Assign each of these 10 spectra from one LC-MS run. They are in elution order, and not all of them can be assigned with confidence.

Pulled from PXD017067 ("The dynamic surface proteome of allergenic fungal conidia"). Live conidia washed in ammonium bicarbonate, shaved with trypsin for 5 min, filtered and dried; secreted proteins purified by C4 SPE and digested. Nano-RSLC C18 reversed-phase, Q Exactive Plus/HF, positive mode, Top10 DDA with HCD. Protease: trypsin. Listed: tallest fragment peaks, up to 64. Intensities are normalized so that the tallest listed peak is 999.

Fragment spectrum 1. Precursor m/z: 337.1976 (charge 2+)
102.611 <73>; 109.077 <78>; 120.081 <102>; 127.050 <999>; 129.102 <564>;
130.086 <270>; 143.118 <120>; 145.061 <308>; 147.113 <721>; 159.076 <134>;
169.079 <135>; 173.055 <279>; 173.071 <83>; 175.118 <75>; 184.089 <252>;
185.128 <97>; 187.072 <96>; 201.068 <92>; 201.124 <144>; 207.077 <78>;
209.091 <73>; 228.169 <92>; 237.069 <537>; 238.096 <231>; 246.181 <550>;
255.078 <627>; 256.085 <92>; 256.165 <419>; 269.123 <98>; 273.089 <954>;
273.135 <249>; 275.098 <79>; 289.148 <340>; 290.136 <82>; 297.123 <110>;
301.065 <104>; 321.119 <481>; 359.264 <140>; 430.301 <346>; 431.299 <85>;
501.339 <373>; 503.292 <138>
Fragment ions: y1-H2O (129.102), y1-NH3 (130.086), a2 (145.061), y1 (147.113), b2 (173.055), y2-H2O (228.169), y2 (246.181), internal AAI (256.165), b4-H2O (297.123), y3 (359.264), y4 (430.301), y5 (501.339)
Possible peptides:
* GDAAIVK: confident

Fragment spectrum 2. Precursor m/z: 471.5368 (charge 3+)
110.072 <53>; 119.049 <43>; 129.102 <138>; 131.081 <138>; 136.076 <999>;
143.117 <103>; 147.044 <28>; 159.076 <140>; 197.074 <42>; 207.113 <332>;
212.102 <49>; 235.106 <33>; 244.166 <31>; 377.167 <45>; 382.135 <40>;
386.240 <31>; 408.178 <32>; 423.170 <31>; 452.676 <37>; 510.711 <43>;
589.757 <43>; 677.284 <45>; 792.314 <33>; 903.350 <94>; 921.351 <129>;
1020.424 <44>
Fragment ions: imm. H (110.072), internal AS-CO (131.081), imm. Y (136.076), internal AS (159.076), a2 (207.113), b2 (235.106), y3 (377.167), internal EDH (382.135), y7-NH3++ (452.676), y8++ (510.711), y10++ (589.757), y5 (677.284), y6 (792.314), y7-H2O (903.350), y7 (921.351), y8 (1020.424)
Possible peptides:
* YASAVEDHYKDD: confident

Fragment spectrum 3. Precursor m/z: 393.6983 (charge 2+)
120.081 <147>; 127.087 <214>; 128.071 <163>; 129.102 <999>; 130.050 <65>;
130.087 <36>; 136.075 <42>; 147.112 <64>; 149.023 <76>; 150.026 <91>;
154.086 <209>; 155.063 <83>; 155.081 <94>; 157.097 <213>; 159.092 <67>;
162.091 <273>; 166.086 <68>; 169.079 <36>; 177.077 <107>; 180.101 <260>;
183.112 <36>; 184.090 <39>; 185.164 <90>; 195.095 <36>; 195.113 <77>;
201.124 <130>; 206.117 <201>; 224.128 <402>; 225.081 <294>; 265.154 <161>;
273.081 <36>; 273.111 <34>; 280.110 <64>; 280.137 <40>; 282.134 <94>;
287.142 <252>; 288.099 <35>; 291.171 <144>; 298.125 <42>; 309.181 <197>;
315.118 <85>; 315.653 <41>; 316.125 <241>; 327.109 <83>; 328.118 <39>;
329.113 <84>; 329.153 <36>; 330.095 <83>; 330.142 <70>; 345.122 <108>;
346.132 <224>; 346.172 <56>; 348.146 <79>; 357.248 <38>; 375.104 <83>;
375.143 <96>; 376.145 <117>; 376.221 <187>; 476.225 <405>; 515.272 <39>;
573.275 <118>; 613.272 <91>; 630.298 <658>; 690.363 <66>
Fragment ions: a2 (129.102), b2 (157.097), imm. W (159.092), y4++ (287.142), y5++ (315.653), y3 (476.225), y4 (573.275), y5-NH3 (613.272), y5 (630.298)
Possible peptides:
* GVGPWRD: likely

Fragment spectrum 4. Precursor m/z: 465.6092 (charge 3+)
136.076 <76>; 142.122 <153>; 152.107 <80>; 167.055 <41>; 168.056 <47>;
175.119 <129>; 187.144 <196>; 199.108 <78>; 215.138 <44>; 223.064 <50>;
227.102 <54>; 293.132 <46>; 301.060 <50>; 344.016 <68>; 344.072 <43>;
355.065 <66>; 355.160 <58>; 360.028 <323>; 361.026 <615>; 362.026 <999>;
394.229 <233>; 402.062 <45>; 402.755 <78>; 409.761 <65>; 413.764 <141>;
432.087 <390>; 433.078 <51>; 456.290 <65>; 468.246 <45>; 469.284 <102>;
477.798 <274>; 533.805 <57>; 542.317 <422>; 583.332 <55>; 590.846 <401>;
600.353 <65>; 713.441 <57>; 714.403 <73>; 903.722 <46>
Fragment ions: y1 (175.119), a2 (187.144), b2 (215.138), internal PEQ (355.160), y10+++ (394.229), y7++ (413.764), internal PEQL (468.246), y8-NH3++ (469.284), y8++ (477.798), y9-NH3++ (533.805), y9++ (542.317), y5-NH3 (583.332), y10++ (590.846), y5 (600.353), y6 (713.441)
Possible peptides:
* LTPEQLITAPRR: confident

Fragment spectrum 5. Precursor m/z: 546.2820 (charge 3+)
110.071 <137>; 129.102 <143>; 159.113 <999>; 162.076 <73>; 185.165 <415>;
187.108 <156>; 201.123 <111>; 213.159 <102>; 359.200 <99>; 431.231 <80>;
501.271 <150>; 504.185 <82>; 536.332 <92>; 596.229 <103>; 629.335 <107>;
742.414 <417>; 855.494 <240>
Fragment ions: imm. H (110.071), a2 (159.113), b2 (187.108), y3 (359.200), y5 (501.271), y6 (629.335), y7 (742.414), y8 (855.494)
Possible peptides:
* SVDIDDHILQAAPSR: probable

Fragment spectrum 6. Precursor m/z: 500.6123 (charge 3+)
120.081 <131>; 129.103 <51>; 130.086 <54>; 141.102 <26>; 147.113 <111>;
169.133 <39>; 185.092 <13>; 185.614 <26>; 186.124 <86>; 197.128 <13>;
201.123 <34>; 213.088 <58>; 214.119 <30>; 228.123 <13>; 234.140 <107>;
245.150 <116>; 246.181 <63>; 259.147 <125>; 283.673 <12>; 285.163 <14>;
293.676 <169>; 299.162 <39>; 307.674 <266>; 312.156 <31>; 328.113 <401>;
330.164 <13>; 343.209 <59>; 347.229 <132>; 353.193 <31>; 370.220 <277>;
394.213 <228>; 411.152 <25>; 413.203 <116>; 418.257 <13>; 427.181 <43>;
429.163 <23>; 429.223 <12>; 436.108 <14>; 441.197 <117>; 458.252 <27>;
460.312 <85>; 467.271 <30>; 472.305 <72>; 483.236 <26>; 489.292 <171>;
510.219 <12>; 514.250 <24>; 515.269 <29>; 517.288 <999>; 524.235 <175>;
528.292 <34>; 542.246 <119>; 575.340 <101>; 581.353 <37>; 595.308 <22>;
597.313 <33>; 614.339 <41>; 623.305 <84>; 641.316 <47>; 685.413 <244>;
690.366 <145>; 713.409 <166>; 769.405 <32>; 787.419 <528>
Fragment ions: imm. F (120.081), y1-H2O (129.103), y1-NH3 (130.086), y1 (147.113), internal PV-CO (169.133), internal PD-CO (185.092), b3++ (185.614), a2 (186.124), internal PV (197.128), internal TV (201.123), internal PD (213.088), b2 (214.119), y2 (246.181), b4++ (259.147), b5-NH3++ (299.162), b5++ (307.674), internal VPD (312.156), internal PDD (328.113), internal DIT (330.164), y3 (347.229), b3-NH3 (353.193), b3 (370.220), y7++ (394.213), internal VPDD (427.181), internal PDDI (441.197), y4 (460.312), a4 (489.292), b4 (517.288), internal PVPDD (524.235), internal PDDIT (542.246), y5 (575.340), b5-NH3 (597.313), b5 (614.339), internal PDDITV (641.316), a6 (685.413), y6 (690.366), b6 (713.409), y7-H2O (769.405), y7 (787.419)
Possible peptides:
* NVRFPVPDDITVK: confident

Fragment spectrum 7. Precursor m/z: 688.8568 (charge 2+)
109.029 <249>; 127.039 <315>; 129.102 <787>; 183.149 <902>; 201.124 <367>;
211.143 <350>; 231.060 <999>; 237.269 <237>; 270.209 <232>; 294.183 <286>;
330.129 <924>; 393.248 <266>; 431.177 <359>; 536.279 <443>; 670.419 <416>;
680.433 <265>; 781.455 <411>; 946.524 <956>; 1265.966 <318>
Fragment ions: internal PI-CO (183.149), internal VT (201.124), internal PI (211.143), b2 (231.060), b3 (330.129), b4 (431.177), y5 (536.279), y9 (946.524)
Possible peptides:
* DDVTPITVKGNAF: probable

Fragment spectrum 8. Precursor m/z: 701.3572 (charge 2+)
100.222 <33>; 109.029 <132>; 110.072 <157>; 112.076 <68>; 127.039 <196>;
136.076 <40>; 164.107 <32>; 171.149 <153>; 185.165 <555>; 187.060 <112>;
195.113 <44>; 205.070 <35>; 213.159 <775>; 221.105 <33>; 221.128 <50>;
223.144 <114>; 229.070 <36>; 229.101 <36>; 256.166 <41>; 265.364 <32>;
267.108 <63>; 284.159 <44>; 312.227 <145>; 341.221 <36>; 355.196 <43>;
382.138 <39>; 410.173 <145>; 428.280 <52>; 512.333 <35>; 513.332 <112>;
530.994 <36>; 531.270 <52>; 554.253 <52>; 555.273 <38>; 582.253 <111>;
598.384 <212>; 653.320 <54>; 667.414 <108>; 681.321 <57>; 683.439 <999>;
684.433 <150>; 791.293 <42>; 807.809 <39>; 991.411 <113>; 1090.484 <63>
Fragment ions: imm. H (110.072), imm. Y (136.076), a2 (185.165), b2 (213.159), b3 (312.227), internal DEH (382.138), y3 (410.173), y6 (791.293), y8 (991.411), y9 (1090.484)
Possible peptides:
* VLVVSIDEHPMY: likely

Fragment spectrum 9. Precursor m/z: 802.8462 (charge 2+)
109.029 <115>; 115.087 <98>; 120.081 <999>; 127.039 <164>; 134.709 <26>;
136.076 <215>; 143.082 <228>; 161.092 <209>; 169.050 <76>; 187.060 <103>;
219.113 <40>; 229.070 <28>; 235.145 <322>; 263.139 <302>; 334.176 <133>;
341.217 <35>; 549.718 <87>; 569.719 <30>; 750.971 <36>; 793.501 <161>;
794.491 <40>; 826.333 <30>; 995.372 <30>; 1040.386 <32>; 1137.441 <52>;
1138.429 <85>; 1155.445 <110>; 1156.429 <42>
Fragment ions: imm. F (120.081), imm. Y (136.076), y2-H2O (143.082), y2 (161.092), internal AF (219.113), a2 (235.145), b2 (263.139), b3 (334.176), b7 (826.333), b11-H2O (1137.441), b11-NH3 (1138.429), b11 (1155.445)
Possible peptides:
* YVAFDDDTNGGFAAAA: likely

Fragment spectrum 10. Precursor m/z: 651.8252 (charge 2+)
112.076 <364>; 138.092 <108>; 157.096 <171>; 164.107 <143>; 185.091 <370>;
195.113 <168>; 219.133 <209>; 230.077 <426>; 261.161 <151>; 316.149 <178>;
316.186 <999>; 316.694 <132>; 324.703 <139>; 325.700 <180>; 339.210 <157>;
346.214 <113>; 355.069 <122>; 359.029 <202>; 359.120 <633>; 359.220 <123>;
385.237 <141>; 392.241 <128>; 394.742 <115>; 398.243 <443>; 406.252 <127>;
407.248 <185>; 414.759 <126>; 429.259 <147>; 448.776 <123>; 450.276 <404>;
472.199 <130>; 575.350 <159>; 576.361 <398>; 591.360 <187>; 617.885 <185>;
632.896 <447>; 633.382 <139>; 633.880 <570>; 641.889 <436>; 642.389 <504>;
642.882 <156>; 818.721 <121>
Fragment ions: y2 (219.133), b2 (230.077), internal SID (316.149), y3 (316.186), b3 (359.120), b4 (472.199)
Possible peptides:
* NDELSSIDLPSL: likely